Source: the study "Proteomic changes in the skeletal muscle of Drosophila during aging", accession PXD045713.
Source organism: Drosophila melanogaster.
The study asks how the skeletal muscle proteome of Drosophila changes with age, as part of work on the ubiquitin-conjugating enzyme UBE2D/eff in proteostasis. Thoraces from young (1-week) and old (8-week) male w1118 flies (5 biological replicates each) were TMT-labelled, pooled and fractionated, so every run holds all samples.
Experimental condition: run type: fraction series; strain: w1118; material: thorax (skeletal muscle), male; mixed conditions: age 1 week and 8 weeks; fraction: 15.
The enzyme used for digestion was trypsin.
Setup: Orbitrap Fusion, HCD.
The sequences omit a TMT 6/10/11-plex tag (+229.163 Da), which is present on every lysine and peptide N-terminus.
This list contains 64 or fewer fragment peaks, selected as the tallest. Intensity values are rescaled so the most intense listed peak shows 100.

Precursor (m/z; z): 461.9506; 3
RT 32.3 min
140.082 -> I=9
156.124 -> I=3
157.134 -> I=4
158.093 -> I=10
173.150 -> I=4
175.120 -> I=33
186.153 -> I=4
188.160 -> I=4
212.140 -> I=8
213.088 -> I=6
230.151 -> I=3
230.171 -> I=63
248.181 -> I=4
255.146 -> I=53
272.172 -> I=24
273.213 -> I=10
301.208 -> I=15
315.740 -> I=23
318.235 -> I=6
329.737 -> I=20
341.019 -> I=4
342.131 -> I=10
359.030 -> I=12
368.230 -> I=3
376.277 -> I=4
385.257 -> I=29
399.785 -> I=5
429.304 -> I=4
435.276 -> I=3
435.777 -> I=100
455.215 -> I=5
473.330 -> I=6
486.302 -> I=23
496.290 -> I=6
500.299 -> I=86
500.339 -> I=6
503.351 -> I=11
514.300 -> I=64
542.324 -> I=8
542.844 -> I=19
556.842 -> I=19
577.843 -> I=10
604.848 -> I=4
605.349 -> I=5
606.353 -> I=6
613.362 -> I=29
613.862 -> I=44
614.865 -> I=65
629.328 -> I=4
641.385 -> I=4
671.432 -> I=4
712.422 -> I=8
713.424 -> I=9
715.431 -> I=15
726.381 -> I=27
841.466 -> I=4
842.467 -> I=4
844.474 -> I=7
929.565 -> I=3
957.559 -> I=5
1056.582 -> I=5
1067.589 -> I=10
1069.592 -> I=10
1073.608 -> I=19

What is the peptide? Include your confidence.
- AKPDELPR, probability 0.99

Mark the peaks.
| m/z | ion |
|---|---|
| 175.120 | y1 |
| 272.172 | y2 |
| 385.257 | y3 |
| 514.300 | y4 |
| 629.328 | y5 |
| 726.381 | y6 |
| 542.324 | y7^2+ |
| 301.208 | b1 |
| 329.737 | b2^2+ |
| 435.777 | b4^2+ |
| 500.299 | b5^2+ |
| 556.842 | b6^2+ |
| 158.093 | y1-NH3 |
| 255.146 | y2-NH3 |
| 368.230 | y3-NH3 |
| 496.290 | y4-H2O |
| 273.213 | a1 |
| 213.088 | PD internal |
| 342.131 | PDE internal |
| 455.215 | PDEL internal |
| 230.171 | whole tag |